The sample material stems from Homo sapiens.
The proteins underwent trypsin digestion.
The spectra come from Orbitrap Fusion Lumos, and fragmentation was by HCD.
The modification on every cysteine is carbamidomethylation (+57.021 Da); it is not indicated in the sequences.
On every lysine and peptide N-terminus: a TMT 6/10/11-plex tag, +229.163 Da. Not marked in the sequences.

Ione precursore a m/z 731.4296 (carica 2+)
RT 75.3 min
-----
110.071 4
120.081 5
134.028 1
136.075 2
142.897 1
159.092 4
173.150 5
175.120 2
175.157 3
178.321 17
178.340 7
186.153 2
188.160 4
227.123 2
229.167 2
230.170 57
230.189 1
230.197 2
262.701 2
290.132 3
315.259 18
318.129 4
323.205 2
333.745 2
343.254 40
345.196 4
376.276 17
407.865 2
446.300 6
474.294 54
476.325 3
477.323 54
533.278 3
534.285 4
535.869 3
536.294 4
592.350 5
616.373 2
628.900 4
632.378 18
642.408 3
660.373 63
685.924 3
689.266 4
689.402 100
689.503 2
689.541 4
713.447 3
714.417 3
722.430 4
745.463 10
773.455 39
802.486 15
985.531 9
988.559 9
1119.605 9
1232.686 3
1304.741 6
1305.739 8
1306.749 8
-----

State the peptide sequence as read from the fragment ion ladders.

The neutral mass of the precursor (m/z 731.4296, 2+) is 1460.845 Da.

The y-ion series, read from the C-terminus, with a start of 19.018 (water plus a proton):
y1 376.276: +357.258 = K(+229.16)
y2 477.323: +101.047 = T
y3 592.350: +115.027 = D
y4 689.402: +97.052 = P
y5 802.486: +113.084 = L/I
y6 988.559: +186.073 = W
y7 1119.605: +131.046 = M
From: last y ion; to: whole peptide (MH+); difference: 342.25 = L/I with the terminal +229.16

The b ladder begins at 1.007 (a proton) and is read from the N-terminus:
b1 343.254: +342.247 = L/I with the terminal +229.16
b2 474.294: +131.040 = M
b3 660.373: +186.079 = W
b4 773.455: +113.082 = L/I
b6 985.531: +212.076 = a gap (could be D + P, in either order)
From the end of the b ladder to the whole peptide (MH+, less water): 458.31 = a gap (could be K(+229.16) + T, in either order)

Answer: the peptide is LMWIPDTK, with calculated mass 1460.847 Da. Caveat: nothing in these steps tells L from I.

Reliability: firm, 99%
Interpreted peaks:
mz,ion
159.092,imm W
230.170,cleaved tag
290.132,int(MW-CO)
315.259,a1
318.129,int(MW)
343.254,b1
376.276,y1
446.300,a2
474.294,b2
477.323,y2
592.350,y3
632.378,a3
660.373,b3
689.402,y4
722.430,p-H2O²⁺
745.463,a4
773.455,b4
802.486,y5
985.531,b6
988.559,y6
1119.605,y7